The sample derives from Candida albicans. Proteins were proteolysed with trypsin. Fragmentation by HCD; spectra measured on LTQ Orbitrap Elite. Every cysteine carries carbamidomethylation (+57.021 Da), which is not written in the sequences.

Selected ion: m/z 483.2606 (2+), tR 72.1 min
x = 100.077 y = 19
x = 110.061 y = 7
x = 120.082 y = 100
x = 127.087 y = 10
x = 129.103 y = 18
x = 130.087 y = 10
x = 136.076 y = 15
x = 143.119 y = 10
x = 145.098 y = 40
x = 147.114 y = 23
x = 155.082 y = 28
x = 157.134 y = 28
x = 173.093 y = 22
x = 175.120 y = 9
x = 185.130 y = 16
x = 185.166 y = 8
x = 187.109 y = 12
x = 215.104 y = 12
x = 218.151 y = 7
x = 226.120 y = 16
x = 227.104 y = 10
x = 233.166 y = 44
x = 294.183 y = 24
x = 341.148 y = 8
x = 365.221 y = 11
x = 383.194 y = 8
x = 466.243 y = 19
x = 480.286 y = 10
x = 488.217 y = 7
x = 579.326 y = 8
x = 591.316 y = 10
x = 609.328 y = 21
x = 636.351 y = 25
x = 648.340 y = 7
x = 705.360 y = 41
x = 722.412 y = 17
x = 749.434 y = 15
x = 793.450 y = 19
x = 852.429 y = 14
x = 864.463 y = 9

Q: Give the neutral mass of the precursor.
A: That works out to 964.507 Da: (m/z − 1.00728) × 2.

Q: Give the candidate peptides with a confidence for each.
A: LFGGPEFAK (99%)

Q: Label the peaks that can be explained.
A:
imm. F	120.082
y1-18	129.103
y1-17	130.087
y1	147.114
y2	218.151
a2	233.166
int. GGPE	341.148
y3	365.221
y5	591.316
y6	648.340
y7	705.360
y8	852.429
Further peaks fit a co-eluting peptide: VDLGIGAYR/2 at m/z 482.27, with y1 175.120, b2 215.104, y4 466.243, y5 579.326, y6 636.351, y7 749.434, y8 864.463